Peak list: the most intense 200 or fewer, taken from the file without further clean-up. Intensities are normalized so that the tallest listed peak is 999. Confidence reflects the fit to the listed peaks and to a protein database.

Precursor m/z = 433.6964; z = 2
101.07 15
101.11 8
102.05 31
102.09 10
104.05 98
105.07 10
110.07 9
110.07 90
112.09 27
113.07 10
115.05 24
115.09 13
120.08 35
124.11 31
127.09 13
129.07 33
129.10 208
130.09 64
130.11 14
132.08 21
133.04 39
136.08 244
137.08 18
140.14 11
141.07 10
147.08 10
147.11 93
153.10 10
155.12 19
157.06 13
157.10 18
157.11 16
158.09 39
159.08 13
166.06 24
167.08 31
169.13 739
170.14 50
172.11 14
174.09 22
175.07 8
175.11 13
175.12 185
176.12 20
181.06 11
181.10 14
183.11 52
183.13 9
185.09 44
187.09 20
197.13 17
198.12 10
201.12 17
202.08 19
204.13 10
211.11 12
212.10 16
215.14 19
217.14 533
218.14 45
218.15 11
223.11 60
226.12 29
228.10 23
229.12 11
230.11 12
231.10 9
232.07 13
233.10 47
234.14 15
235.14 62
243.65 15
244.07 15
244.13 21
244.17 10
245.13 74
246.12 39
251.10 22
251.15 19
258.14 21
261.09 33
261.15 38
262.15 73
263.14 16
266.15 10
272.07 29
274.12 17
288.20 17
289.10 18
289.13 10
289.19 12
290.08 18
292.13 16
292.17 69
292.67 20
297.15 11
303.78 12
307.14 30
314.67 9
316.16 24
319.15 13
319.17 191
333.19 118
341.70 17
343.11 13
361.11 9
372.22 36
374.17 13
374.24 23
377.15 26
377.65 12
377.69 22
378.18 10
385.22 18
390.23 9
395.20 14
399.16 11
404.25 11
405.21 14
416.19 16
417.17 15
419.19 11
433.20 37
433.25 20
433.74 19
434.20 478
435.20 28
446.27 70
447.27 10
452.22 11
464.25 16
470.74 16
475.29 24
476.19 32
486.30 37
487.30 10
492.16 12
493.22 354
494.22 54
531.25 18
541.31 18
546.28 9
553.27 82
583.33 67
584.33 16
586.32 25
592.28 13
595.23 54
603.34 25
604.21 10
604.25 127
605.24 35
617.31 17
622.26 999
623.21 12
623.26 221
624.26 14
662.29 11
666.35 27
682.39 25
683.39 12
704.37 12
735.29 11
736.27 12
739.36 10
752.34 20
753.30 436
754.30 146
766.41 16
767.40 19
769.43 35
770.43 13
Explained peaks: 175.12 [y1 +R], 262.15 [y2 +S], 333.19 [y3 +A], 493.22 [y4 +C[Carbamidomethyl]], 622.26 [y5 +E], 753.30 [y6 +M], 377.15 [y6^2], 245.13 [b2 +LM], 374.17 [b3 +E], 605.24 [b5 +C[Carbamidomethyl]A], 157.11 [y1-H2O], 158.09 [y1-NH3], 316.16 [y3-NH3], 476.19 [y4-NH3], 604.25 [y5-H2O], 735.29 [y6-H2O], 736.27 [y6-NH3], 217.14 [a2], 141.07 [AS-H2O internal], 159.08 [AS internal], 232.07 [C[Carbamidomethyl]A internal], 233.10 [ME-CO internal], 261.09 [ME internal], 272.07 [EC[Carbamidomethyl]-H2O internal], 290.08 [EC[Carbamidomethyl] internal], 343.11 [EC[Carbamidomethyl]A-H2O internal], 361.11 [EC[Carbamidomethyl]A internal], 492.16 [MEC[Carbamidomethyl]A internal], 102.05 [Imm-E], 104.05 [Imm-M], 112.09 [Imm-R-NH3], 133.04 [Imm-C(cam)], 176.12 [y1 M+1], 218.14 [a2 M+1], 377.65 [y6^2 M+1], 494.22 [y4 M+1], 623.26 [y5 M+1], 624.26 [y5 M+2], 754.30 [y6 M+1]
Best hit: LMEC[Carbamidomethyl]ASR
Reliability: very high, 99%
Also possible: -
PTMs: carbamidomethylation on C4
Calculated monoisotopic mass: 865.3786 Da
Precursor error: -0.4 ppm
Matched intensity: 46%
Backbone bonds with an ion: 6 of 6
Neutral mass: 865.378 Da

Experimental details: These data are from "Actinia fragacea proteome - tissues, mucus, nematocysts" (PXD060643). Source species: Actinia fragacea. Recorded for this sample: material: nematocysts; extract: SDT buffer protein extract, trypsin digest. Proteins were subjected to digestion with trypsin. The peptides were measured on Q Exactive HF.